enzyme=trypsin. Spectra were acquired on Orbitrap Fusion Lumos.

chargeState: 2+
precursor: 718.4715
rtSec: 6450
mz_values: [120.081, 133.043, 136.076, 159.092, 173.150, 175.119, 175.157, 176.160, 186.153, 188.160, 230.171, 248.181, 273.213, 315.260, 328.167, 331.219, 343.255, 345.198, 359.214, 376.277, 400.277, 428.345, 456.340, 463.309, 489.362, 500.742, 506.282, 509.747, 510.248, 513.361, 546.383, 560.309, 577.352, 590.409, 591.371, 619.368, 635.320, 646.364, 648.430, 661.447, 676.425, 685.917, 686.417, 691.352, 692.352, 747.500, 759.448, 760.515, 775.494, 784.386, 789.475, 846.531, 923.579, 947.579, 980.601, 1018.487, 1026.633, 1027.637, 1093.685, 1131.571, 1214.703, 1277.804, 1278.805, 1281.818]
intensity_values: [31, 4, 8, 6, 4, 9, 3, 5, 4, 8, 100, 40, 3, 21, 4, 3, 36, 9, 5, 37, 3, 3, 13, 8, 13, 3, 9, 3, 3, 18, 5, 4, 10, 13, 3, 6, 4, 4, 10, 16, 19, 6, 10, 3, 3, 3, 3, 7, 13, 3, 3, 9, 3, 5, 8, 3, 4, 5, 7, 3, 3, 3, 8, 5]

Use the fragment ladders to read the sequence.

With m/z 718.4715 and charge 2+, the precursor has a neutral mass of 1434.928 Da.

Beginning at water plus a proton (19.018), read the y ions from the C-terminus:
y1 376.277: +357.259 = K(+229.16)
y2 489.362: +113.085 = L/I
y3 590.409: +101.047 = T
y4 661.447: +71.038 = A
y5 760.515: +99.068 = V
y6 923.579: +163.064 = Y
y7 980.601: +57.022 = G
y8 1093.685: +113.084 = L/I
End of the y ladder to MH+: 342.25 = L/I with the terminal +229.16

Series: b; read from: N-terminus; start: a proton (1.007):
b1 343.255: +342.248 = L/I with the terminal +229.16
b2 456.340: +113.085 = L/I
b3 513.361: +57.021 = G
b4 676.425: +163.064 = Y
b5 775.494: +99.069 = V
b6 846.531: +71.037 = A
b7 947.579: +101.048 = T
Spacing between the final b ion and MH+ minus water: 470.35 = a gap, perhaps K(+229.16) + L/I

The peptide that matches is (tmt)-LLGYVATLK(tmt), with a calculated mass of 1434.922 Da. Telling L from I takes more than these masses.

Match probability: 0.99
Assigned peaks: 376.28 y1 +K(tmt), 489.36 y2 +L, 590.41 y3 +T, 661.45 y4 +A, 760.52 y5 +V, 923.58 y6 +Y, 980.60 y7 +G, 1093.69 y8 +L, 343.26 b1 +(tmt)-L, 456.34 b2 +L, 513.36 b3 +G, 676.43 b4 +Y, 775.49 b5 +V, 846.53 b6 +A, 947.58 b7 +T, 315.26 a1, 428.35 a2, 648.43 a4, 747.50 a5, 136.08 immonium Y, 230.17 tag ion